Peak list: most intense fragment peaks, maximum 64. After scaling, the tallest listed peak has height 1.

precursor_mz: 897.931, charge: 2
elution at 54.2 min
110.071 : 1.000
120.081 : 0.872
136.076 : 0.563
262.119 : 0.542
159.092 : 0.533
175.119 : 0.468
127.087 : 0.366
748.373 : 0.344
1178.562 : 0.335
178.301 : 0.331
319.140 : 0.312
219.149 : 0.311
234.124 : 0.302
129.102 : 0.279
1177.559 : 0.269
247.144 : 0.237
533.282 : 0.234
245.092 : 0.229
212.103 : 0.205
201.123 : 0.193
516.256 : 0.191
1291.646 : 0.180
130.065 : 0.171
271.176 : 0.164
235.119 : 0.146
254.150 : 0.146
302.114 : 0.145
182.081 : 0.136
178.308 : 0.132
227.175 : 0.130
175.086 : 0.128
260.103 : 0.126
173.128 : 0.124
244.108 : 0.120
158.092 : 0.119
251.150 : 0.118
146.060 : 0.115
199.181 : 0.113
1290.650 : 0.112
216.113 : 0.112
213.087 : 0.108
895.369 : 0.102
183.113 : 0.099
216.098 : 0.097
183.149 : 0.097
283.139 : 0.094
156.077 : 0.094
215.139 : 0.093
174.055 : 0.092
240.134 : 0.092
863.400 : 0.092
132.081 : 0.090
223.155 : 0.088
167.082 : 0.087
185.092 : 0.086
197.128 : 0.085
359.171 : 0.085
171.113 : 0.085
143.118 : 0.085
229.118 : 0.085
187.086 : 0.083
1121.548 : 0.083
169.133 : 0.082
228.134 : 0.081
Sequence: NFGWLGGSLDSQPNFR [firm, 99%]
Modifications: none | Explained intensity: 42% | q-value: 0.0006 | Species: Scylla paramamosain
Peak labels:
110.071 : 1.000 ?
120.081 : 0.872 immonium F
136.076 : 0.563 ?
262.119 : 0.542 b_2
159.092 : 0.533 immonium W
175.119 : 0.468 y_1
127.087 : 0.366 ?
748.373 : 0.344 y_6
1178.562 : 0.335 y_11 isotope
178.301 : 0.331 ?
319.140 : 0.312 b_3
219.149 : 0.311 ?
234.124 : 0.302 a_2
129.102 : 0.279 ?
1177.559 : 0.269 y_11
247.144 : 0.237 ?
533.282 : 0.234 y_4
245.092 : 0.229 b_2-NH3
212.103 : 0.205 ?
201.123 : 0.193 ?
516.256 : 0.191 y_4-NH3
1291.646 : 0.180 ?
130.065 : 0.171 ?
271.176 : 0.164 ?
235.119 : 0.146 ?
254.150 : 0.146 ?
302.114 : 0.145 b_3-NH3
182.081 : 0.136 ?
178.308 : 0.132 ?
227.175 : 0.130 ?
175.086 : 0.128 ?
260.103 : 0.126 ?
173.128 : 0.124 ?
244.108 : 0.120 b_2-H2O
158.092 : 0.119 y_1-NH3
251.150 : 0.118 ?
146.060 : 0.115 ?
199.181 : 0.113 ?
1290.650 : 0.112 y_12
216.113 : 0.112 ?
213.087 : 0.108 ?
895.369 : 0.102 ?
183.113 : 0.099 ?
216.098 : 0.097 ?
183.149 : 0.097 ?
283.139 : 0.094 ?
156.077 : 0.094 ?
215.139 : 0.093 ?
174.055 : 0.092 ?
240.134 : 0.092 ?
863.400 : 0.092 y_7
132.081 : 0.090 ?
223.155 : 0.088 ?
167.082 : 0.087 ?
185.092 : 0.086 ?
197.128 : 0.085 ?
359.171 : 0.085 int PNF
171.113 : 0.085 ?
143.118 : 0.085 ?
229.118 : 0.085 ?
187.086 : 0.083 ?
1121.548 : 0.083 ?
169.133 : 0.082 ?
228.134 : 0.081 int LGG

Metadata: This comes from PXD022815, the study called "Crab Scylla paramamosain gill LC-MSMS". Source organism: Scylla paramamosain. The peptides result from digestion with trypsin. The mass spectrometer used was Orbitrap Fusion Lumos, with HCD as the fragmentation method.